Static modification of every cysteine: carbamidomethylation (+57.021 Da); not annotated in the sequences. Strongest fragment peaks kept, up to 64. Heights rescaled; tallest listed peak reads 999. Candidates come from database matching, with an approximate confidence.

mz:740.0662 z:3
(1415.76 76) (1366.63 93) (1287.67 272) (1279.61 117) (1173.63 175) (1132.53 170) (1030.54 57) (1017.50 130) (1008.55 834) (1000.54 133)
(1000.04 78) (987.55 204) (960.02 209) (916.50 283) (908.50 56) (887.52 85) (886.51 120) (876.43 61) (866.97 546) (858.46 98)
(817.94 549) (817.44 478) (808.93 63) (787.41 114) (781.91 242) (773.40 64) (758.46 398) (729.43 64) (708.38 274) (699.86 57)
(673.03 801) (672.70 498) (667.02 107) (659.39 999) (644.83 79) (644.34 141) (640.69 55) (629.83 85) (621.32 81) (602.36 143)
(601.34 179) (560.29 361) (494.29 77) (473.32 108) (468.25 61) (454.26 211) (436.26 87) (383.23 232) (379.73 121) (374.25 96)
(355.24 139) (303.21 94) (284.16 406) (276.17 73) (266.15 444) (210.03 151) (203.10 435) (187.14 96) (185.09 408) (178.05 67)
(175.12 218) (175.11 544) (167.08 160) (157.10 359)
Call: TTPSVVAFKNGETQVGEVAKR (99%)
PTMs: none; Precursor mass error: +0.6 ppm; Backbone bonds with an ion: 18 of 20; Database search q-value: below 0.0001; Protein match: Chaperone protein DnaK (dnaK, P45554); Residues: 35-55; Taxon: Staphylococcus aureus; Precursor neutral mass: 2217.177 Da; Residues the ladder does not order: G11-E12
Labelled peaks:
(1415.76 76)(y13) (1366.63 93)(?) (1287.67 272)(y12) (1279.61 117)(?) (1173.63 175)(y11) (1132.53 170)(?) (1030.54 57)(?) (1017.50 130)(?) (1008.55 834)(y19++) (1000.54 133)(y19-NH3++ 13C)
(1000.04 78)(y19-NH3++) (987.55 204)(y9) (960.02 209)(y18++) (916.50 283)(y17++) (908.50 56)(?) (887.52 85)(?) (886.51 120)(y8) (876.43 61)(?) (866.97 546)(y16++) (858.46 98)(y16-NH3++)
(817.94 549)(y15++ 13C) (817.44 478)(y15++) (808.93 63)(b16++) (787.41 114)(?) (781.91 242)(y14++) (773.40 64)(y14-NH3++) (758.46 398)(y7) (729.43 64)(?) (708.38 274)(y13++) (699.86 57)(y13-NH3++)
(673.03 801)(y19+++ 13C) (672.70 498)(y19+++) (667.02 107)(?) (659.39 999)(y6) (644.83 79)(?) (644.34 141)(y12++) (640.69 55)(?) (629.83 85)(?) (621.32 81)(?) (602.36 143)(y5)
(601.34 179)(internal-PSVVAF) (560.29 361)(?) (494.29 77)(y9++) (473.32 108)(y4) (468.25 61)(b5-H2O) (454.26 211)(internal-PSVVA) (436.26 87)(?) (383.23 232)(internal-PSVV) (379.73 121)(y7++) (374.25 96)(y3)
(355.24 139)(?) (303.21 94)(y2) (284.16 406)(internal-PSV) (276.17 73)(internal-FK) (266.15 444)(internal-PSV-H2O) (210.03 151)(?) (203.10 435)(b2) (187.14 96)(?) (185.09 408)(b2-H2O) (178.05 67)(?)
(175.12 218)(y1) (175.11 544)(a2) (167.08 160)(?) (157.10 359)(internal-VG)

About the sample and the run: The sample was sourced from Staphylococcus aureus. The sample: material: cytoplasmic proteins; method: label-free nanoLC-MS/MS. The peptides come from proteins digested with trypsin.